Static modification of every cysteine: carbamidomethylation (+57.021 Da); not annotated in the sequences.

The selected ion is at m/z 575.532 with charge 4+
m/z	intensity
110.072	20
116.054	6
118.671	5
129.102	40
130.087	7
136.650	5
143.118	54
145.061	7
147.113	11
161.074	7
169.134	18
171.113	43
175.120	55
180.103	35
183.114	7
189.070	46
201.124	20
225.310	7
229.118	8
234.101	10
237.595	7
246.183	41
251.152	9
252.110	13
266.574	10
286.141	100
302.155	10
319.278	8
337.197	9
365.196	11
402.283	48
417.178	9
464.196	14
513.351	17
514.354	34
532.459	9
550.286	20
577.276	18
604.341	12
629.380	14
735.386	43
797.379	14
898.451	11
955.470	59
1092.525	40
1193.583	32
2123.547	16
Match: MGLDLPDGGHLTHGYMSDVKR (confidence 0.99)
Chemical formula: C98H155N29O31S2; Calculated mass: 2298.0885 Da; Order taken from the database: M1-G2, L5-L11, S17-D18, V19-K20
What each peak is:
110.072	20	immonium H
116.054	6	?
118.671	5	?
129.102	40	?
130.087	7	?
136.650	5	?
143.118	54	?
145.061	7	?
147.113	11	?
161.074	7	a2
169.134	18	?
171.113	43	?
175.120	55	y1
180.103	35	?
183.114	7	?
189.070	46	b2
201.124	20	?
225.310	7	?
229.118	8	?
234.101	10	?
237.595	7	?
246.183	41	?
251.152	9	?
252.110	13	int GGH
266.574	10	?
286.141	100	int GLD
302.155	10	b3
319.278	8	?
337.197	9	?
365.196	11	int GGHL
402.283	48	y3
417.178	9	b4
464.196	14	?
513.351	17	?
514.354	34	?
532.459	9	?
550.286	20	?
577.276	18	int PDGGHL
604.341	12	y5
629.380	14	?
735.386	43	y6
797.379	14	?
898.451	11	y7
955.470	59	y8
1092.525	40	y9
1193.583	32	y10
2123.547	16	?

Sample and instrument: Organism of origin: Homo sapiens. Frag. method: HCD.